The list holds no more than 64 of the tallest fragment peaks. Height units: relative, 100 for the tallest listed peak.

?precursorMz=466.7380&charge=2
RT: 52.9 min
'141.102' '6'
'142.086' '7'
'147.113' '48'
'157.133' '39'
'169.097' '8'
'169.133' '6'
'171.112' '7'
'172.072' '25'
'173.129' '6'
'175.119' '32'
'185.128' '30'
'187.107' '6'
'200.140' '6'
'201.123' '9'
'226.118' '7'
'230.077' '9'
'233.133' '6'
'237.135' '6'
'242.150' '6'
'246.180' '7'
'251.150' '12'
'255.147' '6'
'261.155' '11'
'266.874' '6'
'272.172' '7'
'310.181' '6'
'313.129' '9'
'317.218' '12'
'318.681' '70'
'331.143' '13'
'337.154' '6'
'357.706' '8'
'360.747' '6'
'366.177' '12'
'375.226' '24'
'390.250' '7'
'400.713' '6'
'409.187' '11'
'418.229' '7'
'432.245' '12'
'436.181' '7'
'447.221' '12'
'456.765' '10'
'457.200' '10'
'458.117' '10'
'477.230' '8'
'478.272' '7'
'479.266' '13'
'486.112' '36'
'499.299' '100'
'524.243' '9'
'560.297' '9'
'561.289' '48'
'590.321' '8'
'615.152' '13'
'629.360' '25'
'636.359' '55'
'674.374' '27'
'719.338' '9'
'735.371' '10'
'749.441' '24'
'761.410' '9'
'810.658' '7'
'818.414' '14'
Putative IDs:
#1 GGGSLEDAVK, almost certain
Formula: C38H65N11O16
Theoretical neutral mass: 931.4611 Da
Precursor error: +0.4 ppm
Intensity explained: 19%
Backbone bonds with an ion: 7 of 9
Measured neutral mass: 931.461 Da
Marked peaks: y(1) = 147.113, y(2) = 246.180, y(3) = 317.218, y(4) = 432.245, y(5) = 561.289, y(6) = 674.374, y(7) = 761.410, b(3) = 172.072, y(8)-H2O++ = 400.713

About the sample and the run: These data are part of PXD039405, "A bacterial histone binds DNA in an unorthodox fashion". Recorded for this sample: organism: Bdellovibrio bacteriovorus; material: cells; extract: whole cell extract; method: Q Exactive, HCD, 120 min gradient. The proteins had been digested by trypsin. Peptide fragmentation: HCD.